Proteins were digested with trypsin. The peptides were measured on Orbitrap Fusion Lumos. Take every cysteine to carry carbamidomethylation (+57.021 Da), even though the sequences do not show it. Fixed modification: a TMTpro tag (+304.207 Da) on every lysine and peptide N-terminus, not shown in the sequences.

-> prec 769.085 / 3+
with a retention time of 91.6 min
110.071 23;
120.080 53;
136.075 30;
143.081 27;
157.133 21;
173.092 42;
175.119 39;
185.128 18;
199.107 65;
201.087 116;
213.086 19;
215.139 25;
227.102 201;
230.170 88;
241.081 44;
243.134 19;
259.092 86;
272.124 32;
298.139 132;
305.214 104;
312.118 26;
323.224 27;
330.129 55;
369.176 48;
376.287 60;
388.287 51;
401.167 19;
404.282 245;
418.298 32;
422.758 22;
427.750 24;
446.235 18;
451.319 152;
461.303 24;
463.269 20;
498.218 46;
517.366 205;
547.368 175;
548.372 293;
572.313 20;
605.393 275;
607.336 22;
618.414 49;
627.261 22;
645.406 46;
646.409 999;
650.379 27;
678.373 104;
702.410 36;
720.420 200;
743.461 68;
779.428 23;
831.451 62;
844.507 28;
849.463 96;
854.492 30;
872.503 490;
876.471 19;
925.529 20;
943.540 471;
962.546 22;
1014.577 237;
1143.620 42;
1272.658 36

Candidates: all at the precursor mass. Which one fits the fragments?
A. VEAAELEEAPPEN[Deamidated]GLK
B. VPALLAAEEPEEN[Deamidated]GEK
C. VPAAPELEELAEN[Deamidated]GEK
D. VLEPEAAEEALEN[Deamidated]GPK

D, namely VLEPEAAEEALEN[Deamidated]GPK.

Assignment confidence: confident
Peak assignments: int(AA) 143.081, int(AL-CO) 157.133, int(EA-CO) 173.092, int(AL) 185.128, int(EP-CO) 199.107, int(EA) 201.087, int(LE-CO) 215.139, int(EP) 227.102, int(EE-H2O) 241.081, int(LE) 243.134, int(EE) 259.092, int(EAA) 272.124, int(PEA) 298.139, whole tag 305.214, int(AEE-H2O) 312.118, int(AEE) 330.129, int(PEAA) 369.176, a1 376.287, int(EAAE) 401.167, b1 404.282, y1 451.319, int(PEAAE) 498.218, b2 517.366, y2 548.372, y3 605.393, a3 618.414, int(PEAAEE) 627.261, b3 646.409, y4-H2O 702.410, y4 720.420, b4 743.461, y5-H2O 831.451, a5 844.507, y5 849.463, b5-H2O 854.492, b5 872.503, b6-H2O 925.529, b6 943.540, y6 962.546, b7 1014.577, b8 1143.620, b9 1272.658